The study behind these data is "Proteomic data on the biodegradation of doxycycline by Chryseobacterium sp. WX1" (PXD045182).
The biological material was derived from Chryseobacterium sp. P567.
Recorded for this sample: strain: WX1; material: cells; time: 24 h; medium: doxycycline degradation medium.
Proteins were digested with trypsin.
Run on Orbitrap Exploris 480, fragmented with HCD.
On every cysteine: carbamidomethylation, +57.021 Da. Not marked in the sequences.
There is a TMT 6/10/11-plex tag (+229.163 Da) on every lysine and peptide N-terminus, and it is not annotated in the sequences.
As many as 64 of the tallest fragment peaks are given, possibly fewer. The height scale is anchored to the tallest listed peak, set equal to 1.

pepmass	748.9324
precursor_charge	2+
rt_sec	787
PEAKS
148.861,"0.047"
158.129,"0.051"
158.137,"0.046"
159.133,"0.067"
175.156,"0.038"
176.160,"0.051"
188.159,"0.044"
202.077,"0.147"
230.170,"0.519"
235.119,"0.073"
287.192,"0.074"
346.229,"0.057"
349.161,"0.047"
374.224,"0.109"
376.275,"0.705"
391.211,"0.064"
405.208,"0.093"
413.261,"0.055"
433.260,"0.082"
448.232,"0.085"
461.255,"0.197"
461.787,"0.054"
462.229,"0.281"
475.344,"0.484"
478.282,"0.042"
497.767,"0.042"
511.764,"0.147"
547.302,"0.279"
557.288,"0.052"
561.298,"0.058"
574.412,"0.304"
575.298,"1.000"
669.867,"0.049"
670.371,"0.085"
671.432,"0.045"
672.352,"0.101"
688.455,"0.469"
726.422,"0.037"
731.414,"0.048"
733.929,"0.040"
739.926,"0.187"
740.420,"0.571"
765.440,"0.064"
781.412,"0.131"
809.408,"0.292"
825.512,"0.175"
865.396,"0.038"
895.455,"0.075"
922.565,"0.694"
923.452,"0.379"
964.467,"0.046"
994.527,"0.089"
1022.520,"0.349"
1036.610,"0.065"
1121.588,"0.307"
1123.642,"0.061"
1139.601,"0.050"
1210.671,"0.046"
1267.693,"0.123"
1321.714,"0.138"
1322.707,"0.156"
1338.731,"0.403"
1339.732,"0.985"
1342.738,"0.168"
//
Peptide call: GSSNPHNVVK [99%]
Modifications: only the fixed ones | Calculated monoisotopic mass: 1495.8513 Da | Mass error: -0.7 ppm | Explained intensity: 74% | Backbone bonds with an ion: 9 of 9 | Observed mass: 1495.850 Da
Ions assigned: y1 (376.275), y2 (475.344), y3 (574.412), y4 (688.455), y5 (825.512), y5++ (413.261), y6 (922.565), y6++ (461.787), y7 (1036.610), y8 (1123.642), y9 (1210.671), b1 (287.192), b2 (374.224), b3 (461.255), b4 (575.298), b5 (672.352), b6 (809.408), b6++ (405.208), b7 (923.452), b7++ (462.229), b8 (1022.520), b8++ (511.764), b9 (1121.588), b9++ (561.298), y4-NH3 (671.432), b4-H2O (557.288), a2 (346.229), a3 (433.260), a4 (547.302), a6 (781.412), a7 (895.455), a8 (994.527), precursor-H2O++ (739.926), precursor-NH3++ (740.420), int. PH (235.119), int. NPH (349.161), int. PHNV (448.232), intact tag (230.170)